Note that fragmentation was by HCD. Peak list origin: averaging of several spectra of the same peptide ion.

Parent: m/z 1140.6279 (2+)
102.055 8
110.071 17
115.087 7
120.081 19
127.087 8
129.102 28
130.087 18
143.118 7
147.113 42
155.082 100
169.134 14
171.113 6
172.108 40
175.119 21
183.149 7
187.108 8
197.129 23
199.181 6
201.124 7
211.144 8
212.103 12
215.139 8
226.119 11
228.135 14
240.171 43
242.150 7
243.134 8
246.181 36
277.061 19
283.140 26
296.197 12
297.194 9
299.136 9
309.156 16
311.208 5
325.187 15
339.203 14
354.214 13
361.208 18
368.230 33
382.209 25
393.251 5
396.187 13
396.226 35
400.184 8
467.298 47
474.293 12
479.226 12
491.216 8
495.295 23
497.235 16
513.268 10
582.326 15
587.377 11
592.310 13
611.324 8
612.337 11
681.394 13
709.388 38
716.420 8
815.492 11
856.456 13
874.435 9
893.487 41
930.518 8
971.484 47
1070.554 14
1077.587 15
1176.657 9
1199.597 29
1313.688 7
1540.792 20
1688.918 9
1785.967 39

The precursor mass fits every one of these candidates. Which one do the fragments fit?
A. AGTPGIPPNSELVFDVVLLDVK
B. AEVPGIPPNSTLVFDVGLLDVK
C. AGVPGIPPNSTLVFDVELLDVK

C, namely AGVPGIPPNSTLVFDVELLDVK.

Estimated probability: 0.99
Fragment annotation: 467.298 (a6), 147.113 (y1), 893.487 (y16++), 1785.967 (y16), 246.181 (y2), 129.102 (y1-H2O), 382.209 (b5), 495.295 (b6), 120.081 (imm. F), 130.087 (y1-NH3), 361.208 (y3), 309.156 (internal PPN), 497.235 (internal PPNST), 1077.587 (y9), 325.187 (b4), 228.135 (b3), 396.187 (internal PPNS), 354.214 (a5), 474.293 (y4), 587.377 (y5), 612.337 (internal PNSTLV), 815.492 (y7), 513.268 (internal PNSTL), 1176.657 (y10), 297.194 (a4), 1688.918 (y15), 299.136 (internal PNS), 102.055 (imm. E), 400.184 (internal PNST), 491.216 (internal FDVE), 930.518 (y8), 716.420 (y6)